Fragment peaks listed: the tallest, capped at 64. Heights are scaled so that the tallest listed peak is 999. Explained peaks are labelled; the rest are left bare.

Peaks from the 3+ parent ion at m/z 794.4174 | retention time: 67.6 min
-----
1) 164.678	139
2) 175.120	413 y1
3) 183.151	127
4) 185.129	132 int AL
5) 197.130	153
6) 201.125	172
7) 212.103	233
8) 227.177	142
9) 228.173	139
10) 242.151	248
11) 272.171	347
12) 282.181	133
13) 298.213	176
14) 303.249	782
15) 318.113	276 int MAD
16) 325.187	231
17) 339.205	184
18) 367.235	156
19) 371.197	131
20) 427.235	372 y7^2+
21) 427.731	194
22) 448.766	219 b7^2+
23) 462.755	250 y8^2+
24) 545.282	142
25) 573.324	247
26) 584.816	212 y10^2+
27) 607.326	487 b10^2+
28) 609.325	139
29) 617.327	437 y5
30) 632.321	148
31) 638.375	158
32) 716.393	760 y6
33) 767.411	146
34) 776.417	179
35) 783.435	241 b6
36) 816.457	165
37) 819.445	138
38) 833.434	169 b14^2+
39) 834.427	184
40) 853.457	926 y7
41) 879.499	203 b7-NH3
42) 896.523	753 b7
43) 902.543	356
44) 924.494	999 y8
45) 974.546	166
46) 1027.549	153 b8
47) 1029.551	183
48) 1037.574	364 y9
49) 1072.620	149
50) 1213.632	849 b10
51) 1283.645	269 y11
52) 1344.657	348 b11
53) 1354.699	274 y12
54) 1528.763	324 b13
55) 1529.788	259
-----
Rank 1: K(+56.03)RLEEALMADMLAHVEELAR
Estimated probability: 0.50
Close rivals: (+56.03)-KRLEEALMADMLAHVEELAR 0.35
From protein: Methyl-CpG-binding domain protein 3 (MBD3, O95983)
Residues: 237-256
Taxon: Homo sapiens

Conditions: The sample was sourced from Homo sapiens. Sample details: strain: U2OS; material: cells (histone gel bands from total extract). Protease used: trypsin. Instrument and fragmentation method: Q Exactive HF, HCD.